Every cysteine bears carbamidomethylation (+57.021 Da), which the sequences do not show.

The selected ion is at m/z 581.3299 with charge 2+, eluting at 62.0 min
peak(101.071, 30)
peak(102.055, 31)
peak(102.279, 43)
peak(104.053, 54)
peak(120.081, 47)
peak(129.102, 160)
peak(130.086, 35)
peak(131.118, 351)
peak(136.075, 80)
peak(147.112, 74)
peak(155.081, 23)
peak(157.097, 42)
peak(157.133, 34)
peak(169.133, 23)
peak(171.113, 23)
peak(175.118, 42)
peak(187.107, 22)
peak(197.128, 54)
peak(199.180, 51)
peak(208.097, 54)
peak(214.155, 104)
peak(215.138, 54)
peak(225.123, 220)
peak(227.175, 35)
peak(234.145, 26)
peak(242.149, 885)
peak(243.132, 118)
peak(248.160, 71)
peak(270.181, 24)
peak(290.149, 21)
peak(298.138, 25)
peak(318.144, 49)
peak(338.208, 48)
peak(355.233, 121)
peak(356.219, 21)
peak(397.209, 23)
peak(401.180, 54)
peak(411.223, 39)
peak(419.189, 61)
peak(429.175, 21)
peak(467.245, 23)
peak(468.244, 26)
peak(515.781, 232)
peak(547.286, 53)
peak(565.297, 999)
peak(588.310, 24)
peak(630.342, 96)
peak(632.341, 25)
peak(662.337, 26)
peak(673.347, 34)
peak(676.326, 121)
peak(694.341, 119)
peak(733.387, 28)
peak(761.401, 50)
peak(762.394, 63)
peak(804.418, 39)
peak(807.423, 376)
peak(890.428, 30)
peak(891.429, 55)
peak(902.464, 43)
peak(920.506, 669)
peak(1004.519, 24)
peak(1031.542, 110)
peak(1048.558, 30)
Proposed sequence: IQILEPGYTK - 99%
Modified residues: none
Formula: C54H88N12O16
Error: +1.0 ppm
Cleavages seen: 9 of 9
Protein match: FG-GAP repeat-containing protein (AXG93_3786s1190, A0A176VZM5)
Location: 74-83
Residues whose order the peaks leave open: none
Identified fragments: 101.07: imm(Q) | 102.06: imm(E) | 129.10: y1-H2O | 130.09: y1-NH3 | 136.08: imm(Y) | 147.11: y1 | 155.08: internal PG | 199.18: internal IL-CO | 214.16: a2 | 215.14: internal LE-CO | 225.12: b2-NH3 | 227.18: internal IL | 242.15: b2 | 243.13: internal LE | 248.16: y2 | 318.14: internal PGY | 338.21: b3-NH3 | 355.23: b3 | 356.22: internal ILE | 397.21: internal LEPG | 411.22: y3 | 419.19: internal PGYT | 468.24: y4 | 515.78: y9-H2O++ | 547.29: y5-H2O | 565.30: y5 | 676.33: y6-H2O | 694.34: y6 | 807.42: y7 | 920.51: y8 | 1031.54: y9-NH3 | 1048.56: y9

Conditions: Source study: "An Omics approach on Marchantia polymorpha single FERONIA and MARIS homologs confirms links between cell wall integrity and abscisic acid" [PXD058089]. The sample was sourced from Marchantia polymorpha. Experimental condition: run type: fraction series; material: thallus with rhizoids; pooled conditions: Tak-1, Tak-2, Mpfer-1, Mpmri-1; extract: strong cation exchange fractionation; fraction: SCX fraction 5. enzyme=trypsin. Peptides were fragmented with HCD and the spectra were recorded on Q Exactive Plus.